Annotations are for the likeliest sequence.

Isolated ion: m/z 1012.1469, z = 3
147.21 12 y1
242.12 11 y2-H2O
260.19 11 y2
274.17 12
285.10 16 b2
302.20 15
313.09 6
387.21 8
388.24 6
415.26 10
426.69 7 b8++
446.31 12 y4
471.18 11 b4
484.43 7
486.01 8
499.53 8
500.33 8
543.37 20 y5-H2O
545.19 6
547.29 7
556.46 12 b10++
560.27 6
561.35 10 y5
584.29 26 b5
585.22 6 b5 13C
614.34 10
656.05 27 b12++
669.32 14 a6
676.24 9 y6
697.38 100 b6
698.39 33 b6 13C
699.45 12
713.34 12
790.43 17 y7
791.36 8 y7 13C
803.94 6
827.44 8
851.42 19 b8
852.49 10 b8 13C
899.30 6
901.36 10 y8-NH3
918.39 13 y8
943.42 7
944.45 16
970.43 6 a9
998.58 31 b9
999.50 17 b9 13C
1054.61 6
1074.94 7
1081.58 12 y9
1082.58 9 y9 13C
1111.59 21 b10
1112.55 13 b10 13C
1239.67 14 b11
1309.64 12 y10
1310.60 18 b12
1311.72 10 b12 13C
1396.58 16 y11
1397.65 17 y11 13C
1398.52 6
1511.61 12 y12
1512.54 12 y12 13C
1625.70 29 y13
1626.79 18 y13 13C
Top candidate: HFADLLPGFLQAVNDSC(nem)YQNDDSVLK - 99%
Formula: C135H200N34O44S
Precursor error: +0.3 ppm
Bonds covered: 21 of 25
Stretches of unproven order: H1-F2, A3-D4, P7-G8, S23-V24

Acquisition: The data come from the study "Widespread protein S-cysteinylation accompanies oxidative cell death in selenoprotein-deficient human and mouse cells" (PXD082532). Organisms in this study: Homo sapiens and Mus musculus. Recorded for this sample: extract: in-gel tryptic digest. The peptides come from proteins digested with trypsin. For these measurements the instrument was Orbitrap Fusion Lumos and fragmentation was done by HCD. Expect fragment mass errors of up to 0.5 m/z.